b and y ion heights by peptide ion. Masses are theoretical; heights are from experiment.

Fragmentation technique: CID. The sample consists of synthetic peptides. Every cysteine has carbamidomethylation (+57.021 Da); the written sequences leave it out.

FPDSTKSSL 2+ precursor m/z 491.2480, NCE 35
219.134 24 "y2",
245.128 103 "b2",
268.158 1 "y5++",
306.166 13 "y3",
338.669 2 "b6++",
360.155 66 "b3",
369.187 5 "y7++",
382.185 5 "b7++",
417.714 1000 "y8++",
425.701 87 "b8++",
434.261 106 "y4",
447.187 29 "b4",
535.309 51 "y5",
548.235 16 "b5",
622.341 123 "y6",
676.330 55 "b6",
737.368 398 "y7",
763.362 18 "b7",
834.420 123 "y8",
850.394 27 "b8"

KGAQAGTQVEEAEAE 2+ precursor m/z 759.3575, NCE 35
219.098 19 "y2",
257.161 7 "b3",
348.140 23 "y3",
371.696 1 "b8++",
385.219 22 "b4",
419.177 37 "y4",
421.230 2 "b9++",
456.257 40 "b5",
513.278 18 "b6",
548.220 58 "y5",
550.273 47 "b11++",
585.791 118 "b12++",
614.326 64 "b7",
650.312 663 "b13++",
677.262 614 "y6",
685.831 1000 "b14++",
742.384 88 "b8",
776.331 28 "y7",
841.453 166 "b9",
904.389 23 "y8",
970.495 161 "b10",
1005.437 10 "y9",
1062.459 29 "y10",
1099.538 163 "b11",
1133.496 31 "y11",
1170.575 178 "b12",
1261.554 5 "y12",
1299.618 187 "b13",
1332.591 2 "y13",
1370.655 8 "b14",
1389.613 1 "y14"

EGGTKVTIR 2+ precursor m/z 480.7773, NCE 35
175.119 276 "y1",
187.071 24 "b2",
237.121 5 "b5++",
244.093 56 "b3",
288.203 162 "y2",
308.711 141 "y5++",
337.179 45 "b7++",
345.140 68 "b4",
359.235 175 "y6++",
387.745 343 "y7++",
389.251 987 "y3",
393.721 80 "b8++",
416.256 1000 "y8++",
488.319 944 "y4",
572.304 112 "b6",
616.414 343 "y5",
673.352 79 "b7",
717.462 69 "y6",
774.483 52 "y7",
786.436 181 "b8",
831.505 38 "y8"

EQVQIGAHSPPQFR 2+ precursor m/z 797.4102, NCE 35
258.108 24 "b2",
322.187 28 "y2",
357.177 18 "b3",
432.222 6 "b8++",
434.725 6 "y7++",
450.246 23 "y3",
470.243 16 "y8++",
475.738 1 "b9++",
485.235 35 "b4",
498.754 10 "y9++",
524.265 4 "b10++",
547.299 82 "y4",
555.296 50 "y10++",
598.320 55 "b5",
619.325 55 "y11++",
636.820 3 "b12++",
644.352 1000 "y5",
655.341 16 "b6",
668.860 211 "y12++",
710.354 19 "b13++",
726.378 50 "b7",
731.383 498 "y6",
863.437 220 "b8",
868.442 321 "y7",
939.480 106 "y8",
950.469 522 "b9",
996.501 570 "y9",
1047.522 20 "b10",
1109.585 183 "y10",
1144.575 5 "b11",
1237.644 71 "y11",
1272.633 18 "b12",
1336.712 24 "y12",
1419.702 43 "b13"